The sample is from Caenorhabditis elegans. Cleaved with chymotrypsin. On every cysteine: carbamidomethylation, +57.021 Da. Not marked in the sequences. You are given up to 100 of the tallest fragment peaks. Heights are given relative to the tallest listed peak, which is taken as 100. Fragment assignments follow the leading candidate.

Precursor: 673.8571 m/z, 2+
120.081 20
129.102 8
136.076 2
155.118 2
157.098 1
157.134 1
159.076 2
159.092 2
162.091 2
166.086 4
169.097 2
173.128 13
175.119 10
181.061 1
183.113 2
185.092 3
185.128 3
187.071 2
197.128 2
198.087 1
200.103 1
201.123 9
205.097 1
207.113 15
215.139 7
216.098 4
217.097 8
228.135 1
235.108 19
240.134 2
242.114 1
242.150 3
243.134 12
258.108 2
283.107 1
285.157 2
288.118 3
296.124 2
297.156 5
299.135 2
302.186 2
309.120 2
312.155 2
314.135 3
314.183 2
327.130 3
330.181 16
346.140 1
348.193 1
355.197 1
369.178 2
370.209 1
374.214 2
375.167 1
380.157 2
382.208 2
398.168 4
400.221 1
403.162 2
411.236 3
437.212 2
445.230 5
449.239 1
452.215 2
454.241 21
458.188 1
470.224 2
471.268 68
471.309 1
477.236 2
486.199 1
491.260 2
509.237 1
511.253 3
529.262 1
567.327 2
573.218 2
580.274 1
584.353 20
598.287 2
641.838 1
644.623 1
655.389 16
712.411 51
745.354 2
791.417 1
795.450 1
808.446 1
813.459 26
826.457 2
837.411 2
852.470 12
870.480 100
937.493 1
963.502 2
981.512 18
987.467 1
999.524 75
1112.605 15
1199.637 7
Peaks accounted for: {"175.119": "y1", "374.214": "y3", "471.268": "y4", "584.353": "y5", "655.389": "y6", "712.411": "y7", "813.459": "y8", "870.480": "y9", "999.524": "y10", "1112.605": "y11", "1199.637": "y12", "235.108": "b2", "348.193": "b3", "477.236": "b4", "454.241": "y4-17", "567.327": "y5-17", "795.450": "y8-18", "852.470": "y9-18", "981.512": "y10-18", "491.260": "y10-18(2+)", "217.097": "b2-18", "330.181": "b3-18", "745.354": "b8-18", "207.113": "a2", "449.239": "a4", "157.134": "internal AL-28", "159.076": "internal GT", "169.097": "internal PA", "173.128": "internal SI-28", "183.113": "internal SI-18", "185.128": "internal AL", "187.071": "internal EG", "198.087": "internal GTG-18", "200.103": "internal AQ", "201.123": "internal SI", "215.139": "internal IE-28", "216.098": "internal GTG", "242.150": "internal GAL", "243.134": "internal IE", "288.118": "internal EGT", "297.156": "internal PAQ", "120.081": "imm(F)"}
Candidates, best first:
* FSIEGTGALPAQR: confident, 99%
Chemical formula: C59H95N17O19
Cleavages seen: 11 of 12
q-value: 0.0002
Taxon: Caenorhabditis elegans
Neutral mass: 1345.700 Da
Specificity: one end was not made by the enzyme
Order not shown by the fragments: A11-Q12